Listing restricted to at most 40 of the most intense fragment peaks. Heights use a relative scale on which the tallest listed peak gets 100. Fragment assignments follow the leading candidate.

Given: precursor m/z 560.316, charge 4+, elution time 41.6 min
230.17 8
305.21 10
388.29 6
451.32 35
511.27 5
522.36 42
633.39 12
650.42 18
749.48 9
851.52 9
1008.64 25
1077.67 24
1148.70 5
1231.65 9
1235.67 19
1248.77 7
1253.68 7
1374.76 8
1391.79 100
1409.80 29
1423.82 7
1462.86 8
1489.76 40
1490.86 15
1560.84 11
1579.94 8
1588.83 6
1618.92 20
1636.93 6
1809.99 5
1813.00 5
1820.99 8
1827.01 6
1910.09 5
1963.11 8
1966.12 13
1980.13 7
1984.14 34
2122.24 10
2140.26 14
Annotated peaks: intact tag at 305.21, y1 at 451.32, y2 at 522.36, y3-NH3 at 633.39, y3 at 650.42, y4 at 749.48, b3 at 1008.64, b4-H3PO4 at 1077.67, b5-H3PO4 at 1148.70, b7-H3PO4 at 1391.79, b7 at 1489.76, b8-H3PO4 at 1490.86, a8 at 1560.84, b8 at 1588.83, b9-H3PO4 at 1618.92
Proposed peptide: [+304.2071]-RK[+304.2071]DS[+79.9663]AQDVQAK[+304.2071]
Confidence in the match: 0.99
Modifications: a TMTpro tag on the N-terminus, a TMTpro tag on K2, phosphorylation on S4 and a TMTpro tag on K11; Molecular formula: C74[13C]21H164N21[15N]6O31P; Explained intensity: 60%; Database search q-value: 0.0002; From protein: Protein flightless-1 homolog (Flii, Q9JJ28); Position in protein: 433-443; Organism: Mus musculus; Precursor neutral mass: 2237.235 Da; Order taken from the database: R1-D3, S4-D7

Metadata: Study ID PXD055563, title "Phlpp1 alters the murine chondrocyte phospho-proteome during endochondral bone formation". The biological material was derived from Mus musculus. Recorded for this sample: material: chondrocytes; extract: phosphopeptide enriched (Fe-NTA); fraction: 03. The digesting enzyme was trypsin. For these measurements the instrument was Orbitrap Fusion Lumos.